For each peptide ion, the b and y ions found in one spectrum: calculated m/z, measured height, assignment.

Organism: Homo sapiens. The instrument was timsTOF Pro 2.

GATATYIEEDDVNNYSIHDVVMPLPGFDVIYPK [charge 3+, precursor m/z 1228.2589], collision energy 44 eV
301.151/50[b4] 402.198/100[b5] 407.229/52[y3] 565.262/47[b6] 619.381/53[y5] 623.348/87[y11^2+] 678.346/34[b7] 688.868/44[y12^2+] 807.388/38[b8] 913.979/41[y16^2+]
936.431/17[b9] 1035.551/21[y9] 1095.569/53[y19^2+] 1104.490/48[b20^2+] 1152.590/63[y20^2+] 1154.024/54[b21^2+] 1209.612/54[y21^2+] 1219.544/25[b22^2+] 1245.688/38[y11] 1259.146/41[y22^2+]
1265.553/22[b12] 1374.173/31[y24^2+] 1376.728/42[y12] 1438.694/34[y25^2+]

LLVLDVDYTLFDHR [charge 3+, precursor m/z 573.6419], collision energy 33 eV
312.178/100[y2] 427.205/39[y3] 574.273/40[y4] 640.799/19[y10^2+] 687.357/9[y5] 697.341/44[y11^2+] 788.405/41[y6] 951.468/32[y7] 1066.495/52[y8] 1165.564/40[y9]
1280.591/9[y10]

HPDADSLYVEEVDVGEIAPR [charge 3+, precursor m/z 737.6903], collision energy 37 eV
272.172/42[y2] 343.209/47[y3] 450.198/68[b8^2+] 456.293/60[y4] 564.254/87[b10^2+] 628.775/100[b11^2+] 642.357/50[y6] 741.425/19[y7] 856.452/8[y8] 899.389/26[b8]
955.521/39[y9] 998.458/37[b9] 1084.563/17[y10] 1127.500/43[b10] 1312.674/31[y12] 1470.638/37[b13]

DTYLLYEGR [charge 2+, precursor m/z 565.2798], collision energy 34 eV
217.082/90[b2] 361.183/18[y3] 380.145/75[b3] 524.246/88[y4] 637.330/100[y5] 750.414/75[y6] 913.478/50[y7] 955.441/38[b8]

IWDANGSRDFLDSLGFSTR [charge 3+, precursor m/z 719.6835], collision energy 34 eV
300.171/86[b2] 486.235/66[b4] 567.289/100[y5] 629.309/8[y11^2+] 680.373/27[y6] 695.823/54[b12^2+] 739.339/55[b13^2+] 767.405/52[y7] 779.386/73[y14^2+] 836.408/84[y15^2+]
871.926/59[y16^2+] 882.432/41[y8] 929.440/90[y17^2+] 995.516/31[y9] 1015.459/50[b9] 1022.480/74[y18^2+] 1142.584/29[y10]

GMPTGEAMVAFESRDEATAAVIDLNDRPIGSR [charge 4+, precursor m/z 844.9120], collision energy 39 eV
343.209/100[y6^2+] 444.191/13[b5] 514.286/61[y9^2+] 529.309/73[y5] 644.271/44[b7] 713.394/51[y13^2+] 874.380/10[b9] 1175.538/51[b23^2+]

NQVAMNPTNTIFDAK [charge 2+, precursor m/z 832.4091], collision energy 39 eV
243.109/100[b2] 342.177/82[b3] 413.214/61[b4] 480.245/19[y4] 593.329/58[y5] 658.298/42[b6] 694.377/63[y6] 808.420/11[y7] 909.468/28[y8] 1006.520/49[y9]
1120.563/47[y10] 1251.604/29[y11] 1322.641/51[y12]

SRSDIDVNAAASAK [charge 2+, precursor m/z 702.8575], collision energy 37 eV
446.199/96[b4] 447.256/40[y5] 559.283/89[b5] 674.310/100[b6] 731.405/45[y8] 773.379/38[b7] 846.432/56[y9] 887.422/26[b8] 958.459/57[b9] 959.516/46[y10]
1029.496/25[b10] 1187.565/43[b12]

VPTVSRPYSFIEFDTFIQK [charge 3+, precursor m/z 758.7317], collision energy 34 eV
275.171/93[y2] 388.255/64[y3] 449.737/78[y7^2+] 484.277/57[b5] 535.324/39[y4] 567.801/100[b10^2+] 624.343/51[b11^2+] 636.372/25[y5] 688.864/46[b12^2+] 751.398/59[y6]
898.467/86[y7] 943.970/90[b16^2+] 987.526/43[b9] 989.009/69[y16^2+] 1027.510/67[y8] 1039.533/92[y17^2+] 1064.541/68[b18^2+] 1088.060/56[y18^2+] 1134.594/39[b10] 1140.594/82[y9]

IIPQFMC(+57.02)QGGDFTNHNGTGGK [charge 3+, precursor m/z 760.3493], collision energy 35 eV
204.134/97[y2] 419.225/67[y5] 516.747/84[y10^2+] 775.326/78[y15^2+] 784.370/90[y8] 885.417/75[y9] 890.426/88[b7] 914.380/100[y17^2+] 1026.936/93[y19^2+] 1549.645/43[y15]

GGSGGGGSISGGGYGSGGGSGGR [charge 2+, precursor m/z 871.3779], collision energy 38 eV
232.140/42[y2] 259.104/27[b4] 289.162/32[y3] 316.125/23[b5] 373.147/35[b6] 376.194/30[y4] 430.168/26[b7] 433.215/7[y5] 490.237/41[y6] 517.200/44[b8]
547.258/33[y7] 630.284/57[b9] 634.290/71[y8] 691.312/56[y9] 717.316/55[b10] 774.338/6[b11] 831.359/35[b12] 854.375/48[y10] 888.381/37[b13] 911.397/21[y11]
968.418/64[y12] 1025.439/87[y13] 1051.444/20[b14] 1108.465/14[b15] 1112.472/100[y14] 1195.497/9[b16] 1225.556/23[y15] 1252.519/13[b17] 1309.540/7[b18] 1312.588/21[y16]
1369.609/4[y17] 1426.631/13[y18] 1453.594/12[b20] 1510.615/18[b21]